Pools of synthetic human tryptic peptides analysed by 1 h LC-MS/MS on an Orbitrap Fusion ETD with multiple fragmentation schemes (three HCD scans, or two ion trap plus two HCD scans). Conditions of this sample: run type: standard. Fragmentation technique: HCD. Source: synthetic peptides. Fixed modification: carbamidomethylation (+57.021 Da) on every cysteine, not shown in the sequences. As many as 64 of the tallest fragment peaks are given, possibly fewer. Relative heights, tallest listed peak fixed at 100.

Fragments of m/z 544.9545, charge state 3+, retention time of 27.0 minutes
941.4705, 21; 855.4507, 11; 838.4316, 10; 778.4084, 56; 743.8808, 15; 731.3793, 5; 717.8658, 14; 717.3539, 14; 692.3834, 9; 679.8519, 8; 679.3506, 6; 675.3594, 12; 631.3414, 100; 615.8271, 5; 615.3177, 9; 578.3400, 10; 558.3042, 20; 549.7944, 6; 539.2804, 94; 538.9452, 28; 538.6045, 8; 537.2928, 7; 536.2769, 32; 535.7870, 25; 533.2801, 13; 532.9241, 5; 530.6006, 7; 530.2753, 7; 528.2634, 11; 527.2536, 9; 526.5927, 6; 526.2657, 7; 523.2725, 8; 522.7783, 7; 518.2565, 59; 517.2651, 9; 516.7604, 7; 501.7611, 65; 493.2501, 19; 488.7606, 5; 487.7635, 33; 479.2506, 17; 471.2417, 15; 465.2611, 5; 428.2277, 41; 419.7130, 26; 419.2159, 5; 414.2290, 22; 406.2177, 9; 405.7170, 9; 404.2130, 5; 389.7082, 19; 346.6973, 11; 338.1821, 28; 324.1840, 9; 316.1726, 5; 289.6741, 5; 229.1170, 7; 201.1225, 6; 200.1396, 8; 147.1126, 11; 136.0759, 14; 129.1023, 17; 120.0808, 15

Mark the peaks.
631.34 → y(5)
539.28 → precursor-NH3+++
501.76 → b(8)++
518.26 → y(4)
778.41 → y(6)
428.23 → b(7)++
338.18 → b(6)-NH3++
538.95 → precursor-H2O+++
419.71 → b(7)-NH3++
941.47 → y(7)
558.30 → b(9)++
493.25 → b(8)-NH3++
389.71 → y(6)++
129.10 → y(1)-H2O
743.88 → b(12)++
120.08 → imm(F)
471.24 → y(7)++
136.08 → imm(Y)
717.35 → y(11)++
675.36 → b(6)-NH3
855.45 → b(7)
528.26 → y(8)++
346.70 → b(6)++
147.11 → y(1)
578.34 → b(5)
615.32 → b(10)++
692.38 → b(6)
679.85 → b(11)++ isotope
200.14 → b(2)
679.35 → b(11)++
549.79 → b(9)-NH3++
316.17 → y(5)++
289.67 → b(5)++
465.26 → b(4)
419.22 → b(7)-H2O++
404.21 → y(3)

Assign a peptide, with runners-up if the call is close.
AKHQLNYFLNQEK, probability 99%